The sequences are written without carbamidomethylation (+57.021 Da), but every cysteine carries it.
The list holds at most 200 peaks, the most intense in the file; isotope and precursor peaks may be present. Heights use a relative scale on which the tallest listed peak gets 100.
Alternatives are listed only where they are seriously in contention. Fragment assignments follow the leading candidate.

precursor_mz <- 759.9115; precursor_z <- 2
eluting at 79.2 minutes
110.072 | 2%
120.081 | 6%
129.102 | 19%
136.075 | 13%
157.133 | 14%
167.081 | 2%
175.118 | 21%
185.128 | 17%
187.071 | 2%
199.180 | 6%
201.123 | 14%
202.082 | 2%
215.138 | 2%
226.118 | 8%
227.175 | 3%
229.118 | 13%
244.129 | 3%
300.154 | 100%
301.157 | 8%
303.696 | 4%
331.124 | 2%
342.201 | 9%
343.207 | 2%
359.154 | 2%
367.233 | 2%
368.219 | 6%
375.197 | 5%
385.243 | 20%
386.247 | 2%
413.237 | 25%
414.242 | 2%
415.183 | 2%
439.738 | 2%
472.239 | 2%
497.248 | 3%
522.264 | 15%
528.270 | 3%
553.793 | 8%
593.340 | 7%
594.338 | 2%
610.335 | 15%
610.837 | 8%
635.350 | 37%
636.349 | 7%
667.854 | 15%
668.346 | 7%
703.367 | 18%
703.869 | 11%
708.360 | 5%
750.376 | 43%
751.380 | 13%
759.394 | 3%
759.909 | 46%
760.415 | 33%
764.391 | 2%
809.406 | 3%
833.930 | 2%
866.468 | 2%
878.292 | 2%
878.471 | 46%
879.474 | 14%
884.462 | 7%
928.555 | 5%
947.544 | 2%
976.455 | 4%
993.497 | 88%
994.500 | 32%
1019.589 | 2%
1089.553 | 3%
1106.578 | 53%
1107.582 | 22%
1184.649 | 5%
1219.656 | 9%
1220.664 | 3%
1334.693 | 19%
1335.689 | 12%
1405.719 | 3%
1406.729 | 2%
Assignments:
- 175.118: y1
- 375.197: y3
- 522.264: y4
- 635.350: y5
- 750.376: y6
- 878.471: y7
- 439.738: y7++
- 993.497: y8
- 497.248: y8++
- 1106.578: y9
- 553.793: y9++
- 1219.656: y10
- 610.335: y10++
- 1334.693: y11
- 667.854: y11++
- 1405.719: y12
- 703.367: y12++
- 185.128: b2
- 300.154: b3
- 413.237: b4
- 884.462: b8
- 1089.553: y9-NH3
- 157.133: a2
- 385.243: a4
- 759.909: prec++
- 187.071: int(AD)
- 199.180: int(LL-CO)
- 201.123: int(DL-CO)
- 227.175: int(LL)
- 229.118: int(DL)
- 244.129: int(DK)
- 342.201: int(DLL)
- 359.154: int(DKD)
- 472.239: int(LDKD)
- 120.081: immonium F
- 301.157: b3 isotope
- 343.207: int(DLL) isotope
- 386.247: a4 isotope
- 414.242: b4 isotope
- 610.837: y10++ isotope
- 636.349: y5 isotope
- 703.869: y12++ isotope
- 751.380: y6 isotope
- 760.415: prec++ isotope
- 879.474: y7 isotope
- 994.500: y8 isotope
- 1107.582: y9 isotope
- 1220.664: y10 isotope
- 1335.689: y11 isotope
- 1406.729: y12 isotope
Leading candidate: IADLLDKDIFAER 0.99
Theoretical neutral mass: 1517.8090 Da | Precursor mass error: -0.3 ppm | Matched intensity: 88% | Bonds covered: 11 of 12 | Organism: Streptococcus mutans

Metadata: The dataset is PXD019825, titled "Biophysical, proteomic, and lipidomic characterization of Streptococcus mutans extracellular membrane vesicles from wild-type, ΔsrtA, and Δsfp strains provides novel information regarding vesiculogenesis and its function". Organism: Streptococcus mutans serotype C. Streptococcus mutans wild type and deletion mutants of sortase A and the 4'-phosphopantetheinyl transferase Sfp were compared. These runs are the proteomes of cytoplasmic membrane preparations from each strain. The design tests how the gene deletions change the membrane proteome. Sample details: material: cytoplasmic membrane; medium: Terleckyj defined medium; genotype: srtA deletion. Protease used: trypsin. Tandem mass spectra were obtained on Q Exactive HF.